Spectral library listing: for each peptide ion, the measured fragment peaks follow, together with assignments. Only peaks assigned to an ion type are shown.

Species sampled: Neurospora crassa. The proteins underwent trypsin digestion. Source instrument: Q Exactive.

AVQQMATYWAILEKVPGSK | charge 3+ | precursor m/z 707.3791
101.072(33) = imm Q | 104.054(10) = imm M | 129.103(16) = y1-H2O | 130.087(7) = y1-NH3 | 136.076(22) = imm Y |
143.118(70) = a2 | 159.092(32) = imm W | 171.113(23) = b2 | 234.145(7) = y2 | 299.171(10) = b3 |
370.209(9) = y4-H2O | 388.220(100) = y4 | 427.227(7) = b4 | 487.288(13) = y5 | 615.381(10) = y6 |
744.427(16) = y7 | 857.513(18) = y8 | 970.594(12) = y9
Probability correct: 99%